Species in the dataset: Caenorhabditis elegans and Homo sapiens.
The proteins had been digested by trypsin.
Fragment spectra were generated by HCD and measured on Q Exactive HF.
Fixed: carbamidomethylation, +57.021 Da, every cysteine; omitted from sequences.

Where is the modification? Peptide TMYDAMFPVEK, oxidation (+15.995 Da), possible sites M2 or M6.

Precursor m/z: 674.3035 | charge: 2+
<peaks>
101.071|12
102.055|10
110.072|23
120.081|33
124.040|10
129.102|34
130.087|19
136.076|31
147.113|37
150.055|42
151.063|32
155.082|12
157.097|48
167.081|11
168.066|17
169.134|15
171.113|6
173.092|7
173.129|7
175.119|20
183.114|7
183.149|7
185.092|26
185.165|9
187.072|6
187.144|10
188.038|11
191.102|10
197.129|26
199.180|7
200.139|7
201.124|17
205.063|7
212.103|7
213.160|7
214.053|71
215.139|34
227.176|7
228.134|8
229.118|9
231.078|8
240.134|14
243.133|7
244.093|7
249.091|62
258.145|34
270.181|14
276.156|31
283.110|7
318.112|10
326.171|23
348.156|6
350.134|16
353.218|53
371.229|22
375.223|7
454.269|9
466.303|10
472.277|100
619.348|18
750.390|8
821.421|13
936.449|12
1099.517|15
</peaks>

The position is M2, as in TM(+15.99)YDAMFPVEK. Judged by b2 at 249.091, y7 at 821.421 and y9 at 1099.517, the fit is to M2 and not to M6.

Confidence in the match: 0.99
Explained peaks:
* 472.277 = y4
* 249.091 = b2
* 147.113 = y1
* 129.102 = y1-H2O
* 258.145 = y2-H2O
* 120.081 = imm F
* 136.076 = imm Y
* 276.156 = y2
* 185.092 = b2-CH4SO
* 326.171 = int(PVE)
* 130.087 = y1-NH3
* 619.348 = y5
* 350.134 = int(YDA)
* 1099.517 = y9
* 821.421 = y7
* 936.449 = y8
* 318.112 = int(DAM)
* 102.055 = imm E
* 454.269 = y4-H2O
* 231.078 = b2-H2O
* 750.390 = y6
* 375.223 = y3
* 348.156 = b3-CH4SO